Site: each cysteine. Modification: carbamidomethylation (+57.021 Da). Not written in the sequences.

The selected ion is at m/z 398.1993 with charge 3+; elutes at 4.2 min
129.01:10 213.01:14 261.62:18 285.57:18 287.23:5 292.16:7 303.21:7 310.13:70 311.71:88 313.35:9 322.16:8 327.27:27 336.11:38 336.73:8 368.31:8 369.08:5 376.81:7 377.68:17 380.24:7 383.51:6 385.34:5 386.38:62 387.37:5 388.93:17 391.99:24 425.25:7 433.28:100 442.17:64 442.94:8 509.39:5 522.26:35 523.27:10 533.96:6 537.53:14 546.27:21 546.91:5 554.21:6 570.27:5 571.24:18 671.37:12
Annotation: 310.13 = y(2) +YK; 425.25 = y(3) +D; 213.01 = y(3) 2+; 522.26 = y(4) +P; 261.62 = y(4) 2+; 546.27 = y(10) 2+; 287.23 = b(3) +TGK; 570.27 = b(6) +PAD; 285.57 = b(6) 2+; 671.37 = b(7) +T; 336.11 = b(7) 2+; 442.17 = b(9) 2+ +PD; 129.01 = y(1)-H2O; 292.16 = y(2)-H2O; 303.21 = y(5)-H2O 2+; 327.27 = b(7)-H2O 2+; 433.28 = b(9)-H2O 2+; 523.27 = y(4) isotope
Best match: TGKPADTPDYK
Match probability: 99%
Also possible: none in contention
Theoretical neutral mass: 1191.5772 Da; Precursor mass error: -0.9 ppm; Matched intensity: 58%; Bonds covered: 6 of 10; Measured neutral mass: 1191.576 Da; Order taken from the database: G2-K3, P4-D6, Y10-K11

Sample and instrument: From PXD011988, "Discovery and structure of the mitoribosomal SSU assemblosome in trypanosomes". Sample origin: Trypanosoma brucei brucei TREU927. Sample details: strain: TREU927; material: affinity-purified mitoribosomal small subunit assembly intermediate. The protein sample was treated with trypsin for digestion. Note that the instrument was LTQ Orbitrap Elite. MS2 resolution: low (0.5 m/z tolerance).